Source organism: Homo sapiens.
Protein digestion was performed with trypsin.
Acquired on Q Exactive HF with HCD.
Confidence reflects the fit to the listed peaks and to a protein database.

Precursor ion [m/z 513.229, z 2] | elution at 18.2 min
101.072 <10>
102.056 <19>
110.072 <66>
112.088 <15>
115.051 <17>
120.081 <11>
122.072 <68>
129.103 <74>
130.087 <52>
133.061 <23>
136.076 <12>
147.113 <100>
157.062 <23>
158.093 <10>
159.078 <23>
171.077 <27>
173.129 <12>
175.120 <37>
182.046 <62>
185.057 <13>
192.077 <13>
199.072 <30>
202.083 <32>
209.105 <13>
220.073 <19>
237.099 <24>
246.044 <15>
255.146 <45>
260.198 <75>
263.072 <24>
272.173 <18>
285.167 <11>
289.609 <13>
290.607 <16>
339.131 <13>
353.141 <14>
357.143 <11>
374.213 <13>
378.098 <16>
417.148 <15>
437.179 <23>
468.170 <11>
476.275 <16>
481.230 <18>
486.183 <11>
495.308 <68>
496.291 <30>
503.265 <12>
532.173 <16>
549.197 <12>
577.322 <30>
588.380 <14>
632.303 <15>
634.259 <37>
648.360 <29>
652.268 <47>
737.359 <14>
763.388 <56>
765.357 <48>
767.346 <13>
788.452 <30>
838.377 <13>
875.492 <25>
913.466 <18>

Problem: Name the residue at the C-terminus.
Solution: K (lysine).

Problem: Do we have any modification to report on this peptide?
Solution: Yes, it is modified: oxidation on M2.

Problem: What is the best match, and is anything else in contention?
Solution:
* DM[+15.9949]DATSELK	99%

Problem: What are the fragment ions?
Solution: immonium E 102.056; y1-18 129.103; y1-17 130.087; y1 147.113; b2-64 199.072; y2 260.198; b2 263.072; b3 378.098; y4 476.275; precursor-64(2+) 481.230; b5-64 486.183; b5-18 532.173; y5 577.322; y6 648.360; y7 763.388

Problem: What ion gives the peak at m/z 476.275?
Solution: The peak at m/z 476.275 is assigned to y4, which represents the last 4 residues (SELK), charge 1+.

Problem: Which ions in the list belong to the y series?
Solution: y1, y2, y4, y5, y6 and y7.

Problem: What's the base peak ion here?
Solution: It is y1 at m/z 147.113: the last residue (K), charge 1+.

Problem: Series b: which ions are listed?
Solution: b2 and b3.